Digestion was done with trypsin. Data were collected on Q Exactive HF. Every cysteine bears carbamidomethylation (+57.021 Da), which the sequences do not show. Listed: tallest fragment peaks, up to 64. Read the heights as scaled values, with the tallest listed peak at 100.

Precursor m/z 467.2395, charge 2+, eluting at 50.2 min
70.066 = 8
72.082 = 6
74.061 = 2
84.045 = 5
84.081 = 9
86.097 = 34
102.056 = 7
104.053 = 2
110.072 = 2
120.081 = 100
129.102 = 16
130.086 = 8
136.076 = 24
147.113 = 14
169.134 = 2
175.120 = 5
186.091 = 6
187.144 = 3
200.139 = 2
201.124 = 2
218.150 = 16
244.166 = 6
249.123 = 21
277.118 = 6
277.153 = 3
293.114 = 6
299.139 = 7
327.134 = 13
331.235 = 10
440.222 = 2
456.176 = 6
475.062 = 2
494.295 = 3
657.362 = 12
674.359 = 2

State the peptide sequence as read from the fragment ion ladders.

The precursor is at m/z 467.2395, its charge is 2+, and its neutral mass is 932.464 Da.

y series (read from the C-terminus; start 19.018, water plus a proton):
y1 147.113: +128.095 = K
y2 218.150: +71.037 = A
y3 331.235: +113.085 = L/I
y4 494.295: +163.060 = Y
y5 657.362: +163.067 = Y
Delta mass, final y ion to intact peptide (MH+): 276.11 = a gap that fits E + F (order open)

The steps fix <gap 276.11>YYLAK, where a mass stands for residues that they leave open. Read L as L or I.

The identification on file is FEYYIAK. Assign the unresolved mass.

276.11: FE, 276.111 by calculation
The peptide's calculated mass is 932.464 Da.

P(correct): 99%
Ion assignments: y1 147.113, y2 218.150, y3 331.235, y4 494.295, y5 657.362, b2 277.118, y1-H2O 129.102, y1-NH3 130.086, y2-H2O 200.139, y2-NH3 201.124, a2 249.123, int YI 277.153, int EY 293.114, int YY-CO 299.139, int YY 327.134, int EYY 456.176, imm(E-H2O) 84.045, imm(K-NH3) 84.081, imm(L/I) 86.097, imm(E) 102.056, imm(F) 120.081, imm(Y) 136.076